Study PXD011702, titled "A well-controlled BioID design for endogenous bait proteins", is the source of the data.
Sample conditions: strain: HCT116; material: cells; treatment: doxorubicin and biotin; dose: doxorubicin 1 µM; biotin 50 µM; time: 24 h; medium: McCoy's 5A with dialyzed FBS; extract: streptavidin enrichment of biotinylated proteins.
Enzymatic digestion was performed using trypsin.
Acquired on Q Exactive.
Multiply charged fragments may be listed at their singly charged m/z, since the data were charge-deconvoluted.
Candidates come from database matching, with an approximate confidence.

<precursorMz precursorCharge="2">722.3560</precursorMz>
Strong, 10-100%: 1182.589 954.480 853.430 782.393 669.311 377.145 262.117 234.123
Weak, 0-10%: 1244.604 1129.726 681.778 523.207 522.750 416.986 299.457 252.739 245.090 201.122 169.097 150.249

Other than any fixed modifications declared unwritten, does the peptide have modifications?
Modifications to report: none.

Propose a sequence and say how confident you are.
NFDLTAIPCANHK (secure)

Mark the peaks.
234.123: a2, 245.090: b2-17, 262.117: b2, 377.145: b3, 523.207: int(PCANH), 669.311: y6, 782.393: y7, 853.430: y8, 954.480: y9, 1182.589: y11

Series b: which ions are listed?
b2 and b3.

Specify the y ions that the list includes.
y6, y7, y8, y9 and y11.

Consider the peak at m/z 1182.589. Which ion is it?
m/z 1182.589, ion y11, the last 11 residues (DLTAIPCANHK), charge 1+.